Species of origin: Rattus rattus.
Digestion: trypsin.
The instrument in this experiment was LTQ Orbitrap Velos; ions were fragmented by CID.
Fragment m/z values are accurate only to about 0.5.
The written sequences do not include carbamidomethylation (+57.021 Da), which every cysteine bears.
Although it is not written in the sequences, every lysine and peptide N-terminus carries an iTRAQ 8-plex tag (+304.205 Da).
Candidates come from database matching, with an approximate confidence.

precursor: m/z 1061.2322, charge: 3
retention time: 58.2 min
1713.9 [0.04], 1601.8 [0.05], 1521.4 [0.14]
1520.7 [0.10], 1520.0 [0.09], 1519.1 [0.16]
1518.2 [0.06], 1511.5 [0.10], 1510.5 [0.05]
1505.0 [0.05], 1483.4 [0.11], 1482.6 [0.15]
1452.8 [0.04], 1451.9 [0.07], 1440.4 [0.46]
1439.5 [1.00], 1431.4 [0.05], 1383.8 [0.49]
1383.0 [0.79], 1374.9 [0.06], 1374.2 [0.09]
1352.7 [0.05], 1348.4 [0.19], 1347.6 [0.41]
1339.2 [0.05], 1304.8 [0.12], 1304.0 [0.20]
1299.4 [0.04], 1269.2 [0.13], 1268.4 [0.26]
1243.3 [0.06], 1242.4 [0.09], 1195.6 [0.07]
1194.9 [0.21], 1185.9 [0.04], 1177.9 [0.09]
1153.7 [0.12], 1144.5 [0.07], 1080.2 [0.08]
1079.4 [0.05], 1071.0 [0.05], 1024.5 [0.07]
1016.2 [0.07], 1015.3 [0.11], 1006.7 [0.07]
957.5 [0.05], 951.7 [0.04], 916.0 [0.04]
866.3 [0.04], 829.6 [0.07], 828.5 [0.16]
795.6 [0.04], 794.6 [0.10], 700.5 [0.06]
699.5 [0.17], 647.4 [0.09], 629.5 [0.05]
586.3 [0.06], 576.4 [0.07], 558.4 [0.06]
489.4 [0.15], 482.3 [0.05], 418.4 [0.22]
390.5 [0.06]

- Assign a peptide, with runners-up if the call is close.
  1. LASAFTEEQAVLYNQRVEEISPNIR (prob. 99%)

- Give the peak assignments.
  390.5 is a1; 418.4 is b1; 482.3 is y4-NH3; 489.4 is b2; 558.4 is b3-H2O; 576.4 is b3; 586.3 is y5; 629.5 is b4-H2O; 647.4 is b4; 699.5 is y6; 700.5 is y6 13C; 794.6 is b5; 795.6 is b5 13C; 828.5 is y7; 829.6 is y7 13C; 957.5 is y8; 1015.3 is y17²⁺; 1024.5 is b7; 1153.7 is b8; 1177.9 is b18²⁺; 1194.9 is y20²⁺; 1195.6 is y10-NH3; 1242.4 is b19²⁺; 1268.4 is y21²⁺; 1304.0 is y22²⁺; 1347.6 is y23²⁺; 1352.7 is b10; 1383.0 is y24²⁺; 1451.9 is b11; 1452.8 is b11 13C; 1713.9 is y14-NH3

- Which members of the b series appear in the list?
  b1, b2, b3, b4, b5, b7, b8, b10, b11, b18 and b19.

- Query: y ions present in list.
  y5, y6, y7, y8, y17, y20, y21, y22, y23 and y24.

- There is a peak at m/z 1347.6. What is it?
  The identity of the m/z 1347.6 peak is y23²⁺: the last 23 residues (SAFTEEQAVLYNQRVEEISPNIR), charge 2+.